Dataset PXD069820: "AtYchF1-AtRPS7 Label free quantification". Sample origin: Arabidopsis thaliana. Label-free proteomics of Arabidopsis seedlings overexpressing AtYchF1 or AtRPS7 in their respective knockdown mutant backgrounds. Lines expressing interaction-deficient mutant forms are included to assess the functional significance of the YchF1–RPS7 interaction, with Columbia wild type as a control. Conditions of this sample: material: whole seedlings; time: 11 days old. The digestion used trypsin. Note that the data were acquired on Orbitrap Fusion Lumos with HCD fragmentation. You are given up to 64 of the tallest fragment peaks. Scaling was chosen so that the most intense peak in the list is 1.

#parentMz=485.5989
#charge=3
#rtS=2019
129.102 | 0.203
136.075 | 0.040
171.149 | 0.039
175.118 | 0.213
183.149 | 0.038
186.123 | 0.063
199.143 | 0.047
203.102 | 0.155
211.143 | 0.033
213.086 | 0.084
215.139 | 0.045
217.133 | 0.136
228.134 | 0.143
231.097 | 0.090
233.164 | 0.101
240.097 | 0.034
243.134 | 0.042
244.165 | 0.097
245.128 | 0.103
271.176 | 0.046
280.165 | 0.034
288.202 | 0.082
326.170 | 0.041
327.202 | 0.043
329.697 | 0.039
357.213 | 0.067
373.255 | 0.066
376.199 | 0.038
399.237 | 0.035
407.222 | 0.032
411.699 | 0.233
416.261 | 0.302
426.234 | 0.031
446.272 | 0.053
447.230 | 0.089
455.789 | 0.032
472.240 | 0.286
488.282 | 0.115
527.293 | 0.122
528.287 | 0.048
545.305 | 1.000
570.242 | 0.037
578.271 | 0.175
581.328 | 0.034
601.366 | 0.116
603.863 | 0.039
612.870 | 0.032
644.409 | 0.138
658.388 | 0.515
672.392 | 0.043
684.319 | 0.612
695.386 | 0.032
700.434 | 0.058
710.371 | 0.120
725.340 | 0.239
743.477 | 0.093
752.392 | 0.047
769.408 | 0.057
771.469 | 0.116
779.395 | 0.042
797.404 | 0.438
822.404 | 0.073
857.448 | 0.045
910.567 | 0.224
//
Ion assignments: 545.305 [y4]; 684.319 [b6]; 658.388 [y5]; 797.404 [b7]; 416.261 [y3]; 472.240 [b4]; 175.118 [y1]; 527.293 [y4-H2O]; 771.469 [y6]; 447.230 [b8-NH3 2+]; 213.086 [int DP]; 288.202 [y2]; 357.213 [b3]; 769.408 [a7]; 271.176 [y2-NH3]; 215.139 [int LE-CO]; 243.134 [int LE]; 779.395 [b7-H2O]; 326.170 [int PDL]; 329.697 [y5 2+]; 399.237 [y3-NH3]; 211.143 [b2-NH3]
Proposed sequence: KVEDPDLLEQIR
How sure: 99%
Modified residues: none
Elemental formula: C63H107N17O22
Calculated mass: 1453.7777 Da
Precursor error: -1.9 ppm
Explained intensity: 55%
Cleavages seen: 8 of 11
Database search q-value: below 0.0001
Measured neutral mass: 1453.775 Da
Order not fixed by the main ion series: K1-E3, P5-D6
Probably co-isolated: TEEGKPLVLDVVR (3+, m/z 485.61): 231.097 [b2]; 373.255 [y3]; 488.282 [y4]; 601.366 [y5]; 700.434 [y6]; 910.567 [y8]